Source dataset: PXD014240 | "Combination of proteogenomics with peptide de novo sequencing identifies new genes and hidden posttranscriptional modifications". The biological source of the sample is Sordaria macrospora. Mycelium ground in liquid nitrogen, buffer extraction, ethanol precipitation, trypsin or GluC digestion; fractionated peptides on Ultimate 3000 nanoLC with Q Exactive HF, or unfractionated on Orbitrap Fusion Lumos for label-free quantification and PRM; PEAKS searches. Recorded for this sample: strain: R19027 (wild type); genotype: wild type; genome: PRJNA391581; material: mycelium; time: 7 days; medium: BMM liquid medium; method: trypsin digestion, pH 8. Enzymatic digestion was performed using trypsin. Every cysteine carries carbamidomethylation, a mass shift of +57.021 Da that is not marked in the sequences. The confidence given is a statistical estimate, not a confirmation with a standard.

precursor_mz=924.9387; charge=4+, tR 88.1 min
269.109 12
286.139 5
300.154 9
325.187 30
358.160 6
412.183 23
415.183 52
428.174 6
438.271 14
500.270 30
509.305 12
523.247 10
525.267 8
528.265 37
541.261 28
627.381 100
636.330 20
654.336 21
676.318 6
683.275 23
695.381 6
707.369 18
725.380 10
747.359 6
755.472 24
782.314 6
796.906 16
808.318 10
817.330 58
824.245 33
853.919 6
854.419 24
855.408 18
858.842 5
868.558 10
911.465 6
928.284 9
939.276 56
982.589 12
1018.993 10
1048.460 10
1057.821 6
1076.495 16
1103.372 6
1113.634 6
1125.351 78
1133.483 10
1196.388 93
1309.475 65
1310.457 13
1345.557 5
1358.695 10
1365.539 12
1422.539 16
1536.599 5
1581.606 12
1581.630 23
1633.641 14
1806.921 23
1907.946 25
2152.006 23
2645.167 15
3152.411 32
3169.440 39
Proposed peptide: GLEDIPEGQIESNYDETVDSFDEMN[Deamidated]LKPELLR - very low, 30%
Precursor neutral mass: 3695.726 Da
Peak identities:
m/z 300.154: b3
m/z 358.160: internal-LED
m/z 412.183: internal-PEGQ
m/z 415.183: b4
m/z 500.270: a5
m/z 525.267: internal-PEGQI
m/z 528.265: b5
m/z 627.381: y5
m/z 755.472: y6
m/z 796.906: y13(2+)
m/z 854.419: y14(2+)
m/z 868.558: y7
m/z 1018.993: y17(2+)
m/z 1076.495: y18(2+)
m/z 1358.695: y11
m/z 1907.946: y16
m/z 2152.006: y18
m/z 2645.167: y22
m/z 3152.411: y27-17
m/z 3169.440: y27